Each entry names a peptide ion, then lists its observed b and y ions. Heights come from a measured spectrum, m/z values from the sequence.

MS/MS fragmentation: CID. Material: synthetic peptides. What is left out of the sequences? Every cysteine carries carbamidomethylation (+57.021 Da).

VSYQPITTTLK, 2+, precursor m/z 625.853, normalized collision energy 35
350.17 Th, 20 (b3)
361.24 Th, 20 (y3)
387.24 Th, 10 (y7²⁺)
451.27 Th, 20 (y8²⁺)
462.29 Th, 30 (y4)
478.23 Th, 240 (b4)
532.80 Th, 290 (y9²⁺)
563.34 Th, 50 (y5)
576.32 Th, 50 (y10²⁺)
676.42 Th, 20 (y6)
688.37 Th, 30 (b6)
773.48 Th, 1000 (y7)
789.41 Th, 10 (b7)
901.54 Th, 140 (y8)
1064.60 Th, 80 (y9)
1104.59 Th, 10 (b10)
1151.63 Th, 20 (y10)

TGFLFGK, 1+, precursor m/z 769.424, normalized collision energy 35
306.14 Th, 530 (b3)
351.20 Th, 1000 (y3)
419.23 Th, 370 (b4)
464.29 Th, 510 (y4)
566.30 Th, 530 (b5)
611.36 Th, 280 (y5)
623.32 Th, 130 (b6)
668.38 Th, 80 (y6)

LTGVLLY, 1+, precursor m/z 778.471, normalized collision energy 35
295.17 Th, 10 (y2)
371.23 Th, 130 (b4)
408.25 Th, 60 (y3)
484.31 Th, 550 (b5)
564.34 Th, 20 (y5)
597.40 Th, 1000 (b6)

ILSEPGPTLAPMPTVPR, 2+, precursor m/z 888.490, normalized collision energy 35
272.17 Th, 30 (y2)
314.21 Th, 10 (b3)
443.25 Th, 40 (b4)
541.80 Th, 20 (y10²⁺)
569.34 Th, 110 (y5)
590.33 Th, 20 (y11²⁺)
597.32 Th, 20 (b6)
667.37 Th, 1000 (y13²⁺)
731.89 Th, 30 (y14²⁺)
775.41 Th, 70 (y15²⁺)
795.42 Th, 10 (b8)
797.43 Th, 430 (y7)
831.95 Th, 40 (y16²⁺)
868.47 Th, 260 (y8)
908.51 Th, 60 (b9)
979.55 Th, 140 (b10)
981.55 Th, 40 (y9)
1179.66 Th, 80 (y11)
1207.64 Th, 70 (b12)
1236.68 Th, 40 (y12)
1333.73 Th, 850 (y13)
1504.81 Th, 90 (b15)
1549.80 Th, 20 (y15)

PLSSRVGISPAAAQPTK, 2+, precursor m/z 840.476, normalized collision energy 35
248.16 Th, 10 (y2)
345.21 Th, 340 (y3)
473.27 Th, 10 (y4)
497.79 Th, 20 (b10²⁺)
520.79 Th, 10 (y11²⁺)
533.31 Th, 30 (b11²⁺)
541.31 Th, 60 (b5)
544.31 Th, 70 (y5)
568.82 Th, 70 (b12²⁺)
570.32 Th, 10 (y12²⁺)
604.34 Th, 50 (b13²⁺)
615.35 Th, 80 (y6)
640.38 Th, 50 (b6)
668.37 Th, 60 (b14²⁺)
686.38 Th, 20 (y7)
691.89 Th, 50 (y14²⁺)
697.40 Th, 40 (b7)
716.90 Th, 20 (b15²⁺)
735.41 Th, 120 (y15²⁺)
767.42 Th, 70 (b16²⁺)
783.44 Th, 220 (y8)
791.95 Th, 40 (y16²⁺)
810.48 Th, 300 (b8)
870.47 Th, 150 (y9)
897.52 Th, 200 (b9)
983.55 Th, 20 (y10)
1040.57 Th, 70 (y11)
1065.61 Th, 100 (b11)
1136.64 Th, 140 (b12)
1139.64 Th, 50 (y12)
1207.68 Th, 280 (b13)
1335.74 Th, 1000 (b14)
1533.84 Th, 20 (b16)

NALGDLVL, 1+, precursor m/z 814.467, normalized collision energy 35
299.17 Th, 34 (b3)
459.28 Th, 11 (y4)
471.22 Th, 79 (b5)
516.30 Th, 11 (y5)
584.30 Th, 337 (b6)
629.39 Th, 146 (y6)
683.37 Th, 1000 (b7)
700.42 Th, 11 (y7)

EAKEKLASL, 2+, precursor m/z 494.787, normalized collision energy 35
201.09 Th, 40 (b2)
219.13 Th, 310 (y2)
290.17 Th, 50 (y3)
329.18 Th, 30 (b3)
385.72 Th, 140 (b7²⁺)
394.75 Th, 550 (y7²⁺)
403.26 Th, 70 (y4)
429.24 Th, 280 (b8²⁺)
430.27 Th, 1000 (y8²⁺)
458.22 Th, 40 (b4)
531.35 Th, 220 (y5)
586.32 Th, 30 (b5)
660.39 Th, 360 (y6)
699.40 Th, 40 (b6)
770.44 Th, 120 (b7)
788.49 Th, 90 (y7)
857.47 Th, 40 (b8)
859.52 Th, 10 (y8)

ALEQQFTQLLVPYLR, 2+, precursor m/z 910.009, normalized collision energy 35
548.32 Th, 1000 (y4)
647.39 Th, 230 (y5)
717.36 Th, 10 (b6)
760.47 Th, 50 (y6)
818.40 Th, 10 (b7)
873.56 Th, 30 (y7)
874.49 Th, 10 (y14²⁺)
946.46 Th, 20 (b8)
1001.61 Th, 20 (y8)
1059.55 Th, 50 (b9)
1102.66 Th, 30 (y9)
1172.63 Th, 170 (b10)
1249.73 Th, 20 (y10)
1271.70 Th, 670 (b11)

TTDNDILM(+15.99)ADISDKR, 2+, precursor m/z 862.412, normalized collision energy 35
303.21 Th, 444 (y2)
505.27 Th, 222 (y4)
547.20 Th, 222 (b5)
589.32 Th, 111 (y10²⁺)
618.36 Th, 611 (y5)
660.28 Th, 167 (b6)
703.85 Th, 667 (y12²⁺)
733.38 Th, 444 (y6)
761.36 Th, 333 (y13²⁺)
773.37 Th, 222 (b7)
804.42 Th, 611 (y7)
811.89 Th, 111 (y14²⁺)
920.40 Th, 111 (b8)
951.46 Th, 556 (y8)
991.44 Th, 111 (b9)
1064.54 Th, 1000 (y9)
1106.47 Th, 333 (b10)
1177.62 Th, 444 (y10)
1219.55 Th, 111 (b11)
1292.65 Th, 56 (y11)
1421.61 Th, 389 (b13)
1549.71 Th, 56 (b14)

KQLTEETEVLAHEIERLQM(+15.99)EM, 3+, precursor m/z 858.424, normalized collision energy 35
370.24 Th, 35 (b3)
426.14 Th, 123 (y3)
471.29 Th, 35 (b4)
480.24 Th, 18 (b8²⁺)
529.77 Th, 35 (b9²⁺)
554.19 Th, 70 (y4)
586.31 Th, 18 (b10²⁺)
600.34 Th, 35 (b5)
621.83 Th, 18 (b11²⁺)
666.31 Th, 246 (y10²⁺)
667.28 Th, 123 (y5)
690.36 Th, 211 (b12²⁺)
701.83 Th, 53 (y11²⁺)
729.38 Th, 35 (b6)
754.88 Th, 544 (b13²⁺)
758.37 Th, 105 (y12²⁺)
807.90 Th, 105 (y13²⁺)
811.43 Th, 175 (b14²⁺)
823.38 Th, 211 (y6)
830.43 Th, 281 (b7)
872.42 Th, 18 (y14²⁺)
875.95 Th, 140 (b15²⁺)
922.95 Th, 105 (y15²⁺)
952.42 Th, 211 (y7)
954.00 Th, 246 (b16²⁺)
959.47 Th, 123 (b8)
987.47 Th, 158 (y16²⁺)
1010.54 Th, 509 (b17²⁺)
1051.99 Th, 175 (y17²⁺)
1058.54 Th, 158 (b9)
1065.51 Th, 386 (y8)
1074.57 Th, 597 (b18²⁺)
1102.51 Th, 561 (y18²⁺)
1148.09 Th, 211 (b19²⁺)
1159.06 Th, 1000 (y19²⁺)
1171.62 Th, 88 (b10)
1194.55 Th, 263 (y9)
1212.61 Th, 53 (b20²⁺)
1223.09 Th, 860 (y20²⁺)
1242.66 Th, 246 (b11)
1331.61 Th, 158 (y10)
1402.65 Th, 53 (y11)
1515.73 Th, 35 (y12)

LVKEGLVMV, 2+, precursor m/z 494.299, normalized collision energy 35
213.16 Th, 172 (b2)
249.13 Th, 207 (y2)
341.25 Th, 34 (b3)
348.20 Th, 46 (y3)
370.24 Th, 23 (b7²⁺)
388.22 Th, 23 (y7²⁺)
435.76 Th, 1000 (b8²⁺)
437.76 Th, 80 (y8²⁺)
461.28 Th, 34 (y4)
470.30 Th, 57 (b4)
527.32 Th, 69 (b5)
640.40 Th, 92 (b6)
647.34 Th, 69 (y6)
739.47 Th, 391 (b7)
775.44 Th, 609 (y7)
870.51 Th, 218 (b8)
874.51 Th, 34 (y8)